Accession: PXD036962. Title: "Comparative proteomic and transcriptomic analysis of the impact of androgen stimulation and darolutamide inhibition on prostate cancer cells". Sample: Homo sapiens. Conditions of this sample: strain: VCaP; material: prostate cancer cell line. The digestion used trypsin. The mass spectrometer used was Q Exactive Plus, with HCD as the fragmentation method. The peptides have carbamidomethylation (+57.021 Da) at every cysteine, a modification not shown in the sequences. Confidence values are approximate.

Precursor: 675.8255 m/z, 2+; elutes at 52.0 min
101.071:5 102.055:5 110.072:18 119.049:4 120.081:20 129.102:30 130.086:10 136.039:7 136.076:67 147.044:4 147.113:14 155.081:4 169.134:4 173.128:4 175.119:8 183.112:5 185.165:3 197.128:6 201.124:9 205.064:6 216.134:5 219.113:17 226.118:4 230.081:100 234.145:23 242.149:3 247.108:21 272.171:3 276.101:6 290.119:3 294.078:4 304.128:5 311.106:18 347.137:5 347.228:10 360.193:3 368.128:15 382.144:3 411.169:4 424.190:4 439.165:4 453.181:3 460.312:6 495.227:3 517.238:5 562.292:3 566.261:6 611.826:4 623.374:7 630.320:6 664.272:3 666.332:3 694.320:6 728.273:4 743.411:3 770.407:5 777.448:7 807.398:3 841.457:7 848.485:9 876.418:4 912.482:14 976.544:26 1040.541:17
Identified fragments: {"y1": 147.113, "y2": 234.145, "y3": 347.228, "y4": 460.312, "y5": 623.374, "y6": 770.407, "y7": 841.457, "y8": 912.482, "y10": 1040.541, "b2": 311.106, "b3": 368.128, "b4": 439.165, "b7": 728.273, "y1-18": 129.102, "y1-17": 130.086, "y2-18": 216.134, "y7-64": 777.448, "y8-64": 848.485, "y10-64": 976.544, "b2-64": 247.108, "b3-64": 304.128, "b6-64": 517.238, "b7-64": 664.272, "a4": 411.169, "internal-M[Oxidation]GA": 276.101, "internal-AAM[Oxidation]": 290.119, "internal-M[Oxidation]GAA": 347.137, "internal-AM[Oxidation]Y": 382.144, "internal-M[Oxidation]YL": 424.190, "internal-AAM[Oxidation]Y": 453.181, "internal-AM[Oxidation]YL": 495.227, "Y immonium": 136.076}
Proposed peptide: YM[Oxidation]GAAAM[Oxidation]YLISK
Confidence in the match: 99%
PTMs: oxidation on M2 and oxidation on M7; Mass error: +0.4 ppm; Matched intensity: 56%; Cleavages seen: 10 of 11; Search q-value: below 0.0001; Order taken from the database: Y1-M2